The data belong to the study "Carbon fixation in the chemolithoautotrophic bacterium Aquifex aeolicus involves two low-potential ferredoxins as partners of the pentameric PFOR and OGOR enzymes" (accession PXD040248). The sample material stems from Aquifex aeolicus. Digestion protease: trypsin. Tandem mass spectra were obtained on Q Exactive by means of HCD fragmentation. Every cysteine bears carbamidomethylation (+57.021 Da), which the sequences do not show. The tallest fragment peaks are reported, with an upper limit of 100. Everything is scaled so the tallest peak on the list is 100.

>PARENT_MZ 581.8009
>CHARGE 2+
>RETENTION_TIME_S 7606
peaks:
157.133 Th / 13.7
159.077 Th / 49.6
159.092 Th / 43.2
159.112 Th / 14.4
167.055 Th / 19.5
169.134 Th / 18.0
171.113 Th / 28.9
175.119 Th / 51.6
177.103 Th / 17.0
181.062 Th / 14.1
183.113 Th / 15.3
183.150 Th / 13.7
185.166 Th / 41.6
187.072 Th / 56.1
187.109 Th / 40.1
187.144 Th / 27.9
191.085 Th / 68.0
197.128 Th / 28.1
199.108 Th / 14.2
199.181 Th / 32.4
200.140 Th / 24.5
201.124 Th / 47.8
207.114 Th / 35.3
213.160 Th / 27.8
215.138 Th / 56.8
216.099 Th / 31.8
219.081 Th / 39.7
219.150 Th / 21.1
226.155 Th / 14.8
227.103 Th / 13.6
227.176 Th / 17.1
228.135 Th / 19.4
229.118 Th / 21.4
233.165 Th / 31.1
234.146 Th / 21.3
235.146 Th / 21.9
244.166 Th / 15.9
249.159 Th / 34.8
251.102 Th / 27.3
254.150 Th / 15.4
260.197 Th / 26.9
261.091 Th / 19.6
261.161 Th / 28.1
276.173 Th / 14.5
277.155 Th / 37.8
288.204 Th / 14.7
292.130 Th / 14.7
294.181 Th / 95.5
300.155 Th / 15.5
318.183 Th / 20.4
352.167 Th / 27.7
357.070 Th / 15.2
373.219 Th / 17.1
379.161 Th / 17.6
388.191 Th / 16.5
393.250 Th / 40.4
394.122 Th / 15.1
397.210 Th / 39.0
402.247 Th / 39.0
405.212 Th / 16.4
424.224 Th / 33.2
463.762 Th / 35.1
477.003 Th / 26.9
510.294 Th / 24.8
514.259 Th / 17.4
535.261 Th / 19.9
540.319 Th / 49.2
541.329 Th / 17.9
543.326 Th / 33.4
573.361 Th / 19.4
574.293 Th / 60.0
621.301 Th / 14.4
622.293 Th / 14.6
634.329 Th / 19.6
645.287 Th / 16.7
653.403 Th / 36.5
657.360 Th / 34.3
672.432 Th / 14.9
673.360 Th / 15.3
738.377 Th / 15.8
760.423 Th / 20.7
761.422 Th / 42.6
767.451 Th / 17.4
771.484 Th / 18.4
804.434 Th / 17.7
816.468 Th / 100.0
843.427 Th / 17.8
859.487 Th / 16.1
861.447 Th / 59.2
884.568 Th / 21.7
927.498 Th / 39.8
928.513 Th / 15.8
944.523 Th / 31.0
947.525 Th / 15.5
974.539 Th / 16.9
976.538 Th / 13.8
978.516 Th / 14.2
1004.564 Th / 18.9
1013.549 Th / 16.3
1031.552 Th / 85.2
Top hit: MSQYLFVFK
Chance of being right: 0.99
Close rivals: none
Theoretical neutral mass: 1161.5893 Da
Precursor mass error: -1.7 ppm
Explained intensity: 26%
Bonds covered: 7 of 8
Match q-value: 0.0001
Measured neutral mass: 1161.587 Da
Annotation:
| m/z | ion |
|---|---|
| 191.085 | a2 |
| 219.081 | b2 |
| 276.173 | y2-H2O |
| 277.155 | y2-NH3 |
| 294.181 | y2 |
| 379.161 | int SQY |
| 393.250 | y3 |
| 405.212 | int QYL |
| 424.224 | int YLF |
| 540.319 | y4 |
| 653.403 | y5 |
| 816.468 | y6 |
| 927.498 | y7-NH3 |
| 944.523 | y7 |
| 1013.549 | y8-H2O |
| 1031.552 | y8 |
Likely co-fragmented peptide: GELGFFIYSK, charge 2, m/z 580.80; its peaks: b2 187.072, y2 234.146, b3 300.155, y3 397.210, y4 510.294, y5 657.360, y6 804.434, y7 861.447, y8 974.539